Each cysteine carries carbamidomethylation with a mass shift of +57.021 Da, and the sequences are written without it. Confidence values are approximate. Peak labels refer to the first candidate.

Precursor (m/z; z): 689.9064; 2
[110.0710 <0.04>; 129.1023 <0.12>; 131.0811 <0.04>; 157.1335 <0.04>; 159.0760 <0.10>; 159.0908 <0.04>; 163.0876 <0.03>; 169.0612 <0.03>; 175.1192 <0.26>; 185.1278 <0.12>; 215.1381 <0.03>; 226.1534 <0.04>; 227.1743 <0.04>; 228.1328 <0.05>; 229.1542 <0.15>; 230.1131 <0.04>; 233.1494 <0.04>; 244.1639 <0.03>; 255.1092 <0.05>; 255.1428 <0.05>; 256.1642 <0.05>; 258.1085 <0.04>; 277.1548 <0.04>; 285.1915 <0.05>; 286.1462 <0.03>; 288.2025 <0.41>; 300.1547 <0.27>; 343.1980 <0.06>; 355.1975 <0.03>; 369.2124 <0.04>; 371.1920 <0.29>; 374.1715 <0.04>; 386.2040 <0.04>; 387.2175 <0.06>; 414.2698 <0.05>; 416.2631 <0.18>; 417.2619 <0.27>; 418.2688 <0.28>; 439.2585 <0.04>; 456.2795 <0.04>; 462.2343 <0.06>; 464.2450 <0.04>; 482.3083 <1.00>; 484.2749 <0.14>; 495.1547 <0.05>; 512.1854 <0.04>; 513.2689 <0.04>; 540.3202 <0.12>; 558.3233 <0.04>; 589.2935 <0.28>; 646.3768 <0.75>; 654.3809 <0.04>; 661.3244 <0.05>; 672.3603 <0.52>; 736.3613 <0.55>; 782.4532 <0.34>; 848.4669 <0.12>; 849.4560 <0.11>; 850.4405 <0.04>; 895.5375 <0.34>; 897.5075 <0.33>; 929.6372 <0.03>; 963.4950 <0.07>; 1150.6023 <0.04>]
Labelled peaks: y1 +R 175.1192 | y4 +PLP 482.3083 | y7 +GKD 782.4532 | y8 +L 895.5375 | b2 +IA 185.1278 | b3 +D 300.1547 | b4 +A 371.1920 | b5 +I 484.2749 | b7 +LG 654.3809 | b9 +KD 897.5075 | y2-NH3 255.1428 | y8-H2O^2 439.2585 | a2 157.1335 | a4 343.1980 | a5 456.2795 | ADA internal 258.1085
Call: IADAILGKDPLPR 99%
PTMs: none
Calculated mass: 1377.7980 Da
Mass error: +0.2 ppm
Matched intensity: 39%
Stretches of unproven order: I1-A2, K8-D9, P10-P12

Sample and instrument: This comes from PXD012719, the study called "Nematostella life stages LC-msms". The biological material was derived from Nematostella vectensis. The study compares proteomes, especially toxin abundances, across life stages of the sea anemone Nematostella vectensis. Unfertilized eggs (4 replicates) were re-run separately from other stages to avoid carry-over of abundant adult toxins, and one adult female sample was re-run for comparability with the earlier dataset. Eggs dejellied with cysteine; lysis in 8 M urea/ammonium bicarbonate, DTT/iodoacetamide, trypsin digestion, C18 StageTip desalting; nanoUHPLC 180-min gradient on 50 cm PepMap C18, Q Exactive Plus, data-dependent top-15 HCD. Protein digestion was performed with trypsin. The software merged each recognised isotope cluster into one peak at charge 1.